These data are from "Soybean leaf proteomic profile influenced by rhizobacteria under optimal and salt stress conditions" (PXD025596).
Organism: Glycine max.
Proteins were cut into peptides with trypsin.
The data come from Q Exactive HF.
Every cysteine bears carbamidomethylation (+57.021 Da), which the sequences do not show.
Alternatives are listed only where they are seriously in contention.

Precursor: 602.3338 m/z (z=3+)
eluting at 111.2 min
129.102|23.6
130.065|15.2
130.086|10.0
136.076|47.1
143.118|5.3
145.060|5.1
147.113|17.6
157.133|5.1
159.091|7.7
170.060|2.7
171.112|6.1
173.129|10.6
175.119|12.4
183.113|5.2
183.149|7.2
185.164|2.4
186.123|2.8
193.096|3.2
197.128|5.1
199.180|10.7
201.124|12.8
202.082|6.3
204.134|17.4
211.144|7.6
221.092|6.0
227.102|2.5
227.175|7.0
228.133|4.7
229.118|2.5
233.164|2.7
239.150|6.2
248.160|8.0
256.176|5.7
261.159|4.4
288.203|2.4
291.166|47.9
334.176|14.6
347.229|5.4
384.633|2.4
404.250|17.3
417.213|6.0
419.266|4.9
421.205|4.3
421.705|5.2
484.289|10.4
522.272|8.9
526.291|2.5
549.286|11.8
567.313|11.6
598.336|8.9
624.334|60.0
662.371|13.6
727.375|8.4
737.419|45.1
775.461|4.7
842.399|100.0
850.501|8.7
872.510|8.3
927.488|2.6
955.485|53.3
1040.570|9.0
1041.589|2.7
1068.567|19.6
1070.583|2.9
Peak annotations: 147.113 y1 +K; 204.134 y2 +G; 291.166 y3 +S; 404.250 y4 +I; 567.313 y5 +Y; 624.334 y6 +G; 737.419 y7 +L; 850.501 y8 +I; 256.176 b2 +VR; 484.289 b4 +LD; 598.336 b5 +N; 727.375 b6 +E; 842.399 b7 +D; 421.705 b7²⁺; 955.485 b8 +L; 1068.567 b9 +I; 129.102 y1-H2O; 130.086 y1-NH3; 186.123 y2-H2O; 239.150 b2-NH3; 927.488 a8; 1040.570 a9; 143.118 internal LG-CO; 145.060 internal SG; 171.112 internal LG; 173.129 internal IS-CO; 183.113 internal IS-H2O; 193.096 internal GY-CO; 199.180 internal LI-CO; 201.124 internal IS; 221.092 internal GY; 227.175 internal LI; 229.118 internal LD; 334.176 internal LGY; 421.205 internal GYIS; 136.076 Y immonium
Call: VRLDNEDLILGYISGK - 99%
PTMs: none; Molecular formula: C80H133N21O26; Theoretical neutral mass: 1803.9731 Da; Mass error: +3.6 ppm; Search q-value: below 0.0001; Precursor neutral mass: 1803.980 Da; Order taken from the database: V1-R2, L3-D4